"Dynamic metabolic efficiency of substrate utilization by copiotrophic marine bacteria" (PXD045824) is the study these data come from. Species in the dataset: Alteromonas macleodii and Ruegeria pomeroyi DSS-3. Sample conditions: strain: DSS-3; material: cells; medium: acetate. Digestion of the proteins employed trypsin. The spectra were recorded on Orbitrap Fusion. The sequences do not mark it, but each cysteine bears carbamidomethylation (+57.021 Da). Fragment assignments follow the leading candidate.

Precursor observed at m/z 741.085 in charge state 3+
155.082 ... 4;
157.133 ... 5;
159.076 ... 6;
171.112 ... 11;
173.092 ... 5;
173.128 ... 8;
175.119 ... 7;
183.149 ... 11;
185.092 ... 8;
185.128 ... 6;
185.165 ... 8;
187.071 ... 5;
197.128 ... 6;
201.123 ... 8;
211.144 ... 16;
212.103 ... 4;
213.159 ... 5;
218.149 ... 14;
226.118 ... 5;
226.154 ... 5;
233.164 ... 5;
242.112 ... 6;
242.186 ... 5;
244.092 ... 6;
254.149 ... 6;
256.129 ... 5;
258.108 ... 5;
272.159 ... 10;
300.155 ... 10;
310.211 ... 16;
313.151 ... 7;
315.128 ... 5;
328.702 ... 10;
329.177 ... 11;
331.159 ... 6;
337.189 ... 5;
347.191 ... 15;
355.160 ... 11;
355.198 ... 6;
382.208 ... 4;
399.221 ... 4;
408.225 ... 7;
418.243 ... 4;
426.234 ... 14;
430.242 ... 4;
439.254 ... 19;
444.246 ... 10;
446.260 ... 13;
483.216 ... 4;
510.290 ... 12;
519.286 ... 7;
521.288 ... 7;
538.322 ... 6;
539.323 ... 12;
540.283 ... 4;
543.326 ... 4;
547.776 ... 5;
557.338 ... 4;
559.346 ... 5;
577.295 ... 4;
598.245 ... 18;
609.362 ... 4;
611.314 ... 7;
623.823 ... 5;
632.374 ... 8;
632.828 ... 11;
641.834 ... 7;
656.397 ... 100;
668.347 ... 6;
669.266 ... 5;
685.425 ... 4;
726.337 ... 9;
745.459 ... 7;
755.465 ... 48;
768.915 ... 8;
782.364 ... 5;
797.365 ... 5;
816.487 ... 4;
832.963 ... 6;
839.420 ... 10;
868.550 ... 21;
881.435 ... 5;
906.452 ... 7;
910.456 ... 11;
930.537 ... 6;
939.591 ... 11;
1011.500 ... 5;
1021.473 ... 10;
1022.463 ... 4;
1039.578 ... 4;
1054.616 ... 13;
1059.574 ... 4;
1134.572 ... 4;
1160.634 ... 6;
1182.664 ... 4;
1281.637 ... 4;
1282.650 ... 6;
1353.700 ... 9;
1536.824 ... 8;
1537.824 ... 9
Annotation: 218.149 -> y2 +AK; 347.191 -> y3 +E; 446.260 -> y4 +V; 559.346 -> y5 +L; 656.397 -> y6 +P; 328.702 -> y6^2+; 755.465 -> y7 +V; 868.550 -> y8 +I; 939.591 -> y9 +A; 1054.616 -> y10 +D; 1182.664 -> y12 +GA; 1536.824 -> y16; 768.915 -> y16^2+; 832.963 -> y17^2+ +K; 171.112 -> b2 +LG; 272.159 -> b3 +T; 444.246 -> b5 +TA; 685.425 -> b7 +LK; 1039.578 -> b11; 1282.650 -> b14 +GAD; 641.834 -> b14^2+; 1353.700 -> b15 +A; 201.123 -> y2-NH3; 254.149 -> b3-H2O; 355.198 -> b4-H2O; 426.234 -> b5-H2O; 539.323 -> b6-H2O; 632.828 -> b14-H2O^2+; 668.347 -> b15-H2O^2+; 155.082 -> int PG; 157.133 -> int AL-CO; 159.076 -> int GT; 173.092 -> int TA; 183.149 -> int PL-CO; 185.128 -> int AL; 185.165 -> int IV-CO; 187.071 -> int EG; 197.128 -> int VP; 211.144 -> int PL; 213.159 -> int IV; 226.118 -> int PGA; 226.154 -> int KP; 242.186 -> int LK; 244.092 -> int GAD; 258.108 -> int GAE; 300.155 -> int DAI; 310.211 -> int IVP; 315.128 -> int GAEG; 331.159 -> int GTTA; 355.160 -> int PGAE; 399.221 -> int DAIV; 439.254 -> int PLVE; 483.216 -> int PGAEGA; 510.290 -> int PLVEA; 1537.824 -> y16 isotope
Matches:
- LGTTALKPGAEGADAIVPLVEAK, probability 99%
Modifications: none
Chemical formula: C99H169N25O32
Theoretical neutral mass: 2220.2365 Da
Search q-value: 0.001
Observed mass: 2220.233 Da
Order taken from the database: L1-G2, T4-A5, P8-E11, G12-A13, A22-K23